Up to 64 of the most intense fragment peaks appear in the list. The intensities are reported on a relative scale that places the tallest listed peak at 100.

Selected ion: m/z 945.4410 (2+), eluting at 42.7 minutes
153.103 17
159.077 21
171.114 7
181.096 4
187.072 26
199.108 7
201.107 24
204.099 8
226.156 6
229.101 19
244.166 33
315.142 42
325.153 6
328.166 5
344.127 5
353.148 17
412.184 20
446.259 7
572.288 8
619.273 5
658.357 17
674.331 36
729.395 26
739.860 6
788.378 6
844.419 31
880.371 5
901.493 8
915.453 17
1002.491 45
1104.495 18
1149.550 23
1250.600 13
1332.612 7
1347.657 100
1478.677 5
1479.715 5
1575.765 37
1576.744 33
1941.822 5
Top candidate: DAQPMPTFSADAGSQAAPK 99%
Mods: none | Matched intensity: 73% | Backbone bonds with an ion: 12 of 18 | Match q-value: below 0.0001 | Protein: LemA hypothetical (lemA, Q57B67)
Marked peaks:
y2 244.166
y7 658.357
y8 729.395
y9 844.419
y10 915.453
y11 1002.491
y12 1149.550
y13 1250.600
y14 1347.657
y14^2+ 674.331
y15 1478.677
y15^2+ 739.860
y16 1575.765
y16^2+ 788.378
b2 187.072
b4 412.184
y2-18 226.156
a2 159.077
int(PT-28) 171.114
int(PT-18) 181.096
int(PT) 199.108
int(PM-28) 201.107
int(PM) 229.101
int(PTFSAD) 619.273

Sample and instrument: Species sampled: Brucella abortus. Sample conditions: strain: 104-M; material: cells. Peptides were generated by digestion with trypsin. Run on Q Exactive.